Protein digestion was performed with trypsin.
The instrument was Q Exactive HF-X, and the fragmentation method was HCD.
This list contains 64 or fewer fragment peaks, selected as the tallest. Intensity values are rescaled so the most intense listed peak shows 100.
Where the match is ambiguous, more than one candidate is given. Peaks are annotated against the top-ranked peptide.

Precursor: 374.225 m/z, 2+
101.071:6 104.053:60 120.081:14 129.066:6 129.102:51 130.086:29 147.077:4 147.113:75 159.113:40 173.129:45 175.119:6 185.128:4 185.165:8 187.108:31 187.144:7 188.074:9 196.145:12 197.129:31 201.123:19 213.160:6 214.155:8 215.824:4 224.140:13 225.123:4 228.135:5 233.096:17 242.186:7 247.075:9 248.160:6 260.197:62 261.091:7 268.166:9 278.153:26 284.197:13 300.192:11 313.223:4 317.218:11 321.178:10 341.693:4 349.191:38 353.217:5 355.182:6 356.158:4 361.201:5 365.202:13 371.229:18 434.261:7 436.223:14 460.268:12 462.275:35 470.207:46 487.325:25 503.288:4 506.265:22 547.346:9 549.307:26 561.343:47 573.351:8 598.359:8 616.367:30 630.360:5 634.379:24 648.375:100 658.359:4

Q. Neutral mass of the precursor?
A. 746.435 Da, found by subtracting 1.00728 from the m/z and multiplying the difference by 2.

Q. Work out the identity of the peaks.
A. {"147.11": "y1 +K", "278.15": "y2 +M", "349.19": "y3 +A", "462.28": "y4 +I", "561.34": "y5 +V", "648.38": "y6 +S", "187.11": "b2 +VS", "129.10": "y1-H2O", "130.09": "y1-NH3", "630.36": "y6-H2O", "268.17": "b3-H2O", "159.11": "a2", "185.13": "IA internal", "185.17": "VI-CO internal", "213.16": "VI internal", "284.20": "VIA internal", "300.19": "SVI internal", "371.23": "SVIA internal", "104.05": "imm M"}

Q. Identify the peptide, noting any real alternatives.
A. VSVIAMK [near certain, 99%]

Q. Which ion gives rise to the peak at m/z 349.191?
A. The signal at m/z 349.191 is annotated y3: the last 3 residues (AMK), charge 1+.

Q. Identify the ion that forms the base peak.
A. The ion at m/z 648.375 is y6, corresponding to the last 6 residues (SVIAMK), charge 1+.

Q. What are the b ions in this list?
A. b2.